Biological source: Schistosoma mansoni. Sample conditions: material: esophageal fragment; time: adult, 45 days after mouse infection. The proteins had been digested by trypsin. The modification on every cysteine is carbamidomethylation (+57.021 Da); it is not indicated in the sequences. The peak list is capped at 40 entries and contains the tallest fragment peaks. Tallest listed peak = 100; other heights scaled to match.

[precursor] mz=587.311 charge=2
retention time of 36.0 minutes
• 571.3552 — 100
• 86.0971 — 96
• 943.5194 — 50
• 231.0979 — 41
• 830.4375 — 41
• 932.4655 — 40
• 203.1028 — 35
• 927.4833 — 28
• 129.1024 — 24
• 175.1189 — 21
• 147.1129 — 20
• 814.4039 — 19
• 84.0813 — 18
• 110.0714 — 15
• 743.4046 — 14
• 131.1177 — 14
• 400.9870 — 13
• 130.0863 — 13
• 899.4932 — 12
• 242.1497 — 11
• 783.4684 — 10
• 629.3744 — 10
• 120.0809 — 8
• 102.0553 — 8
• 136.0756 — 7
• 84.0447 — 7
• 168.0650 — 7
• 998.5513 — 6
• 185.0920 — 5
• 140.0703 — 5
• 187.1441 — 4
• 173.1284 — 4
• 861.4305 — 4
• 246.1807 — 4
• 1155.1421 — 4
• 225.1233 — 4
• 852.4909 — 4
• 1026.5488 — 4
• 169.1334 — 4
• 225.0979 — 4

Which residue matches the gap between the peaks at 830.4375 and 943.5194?
Spacing 113.0819 -> leucine or isoleucine (L/I), residue mass 113.0841.

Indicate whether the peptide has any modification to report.
None.

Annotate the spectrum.
y1: 175.1189
y5: 571.3552
y7: 743.4046
y8: 830.4375
y9: 943.5194
b2: 231.0979
a2: 203.1028
imm E-H2O: 84.0447
imm L/I: 86.0971
imm E: 102.0553

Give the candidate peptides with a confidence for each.
TELSGDPVISR (99%)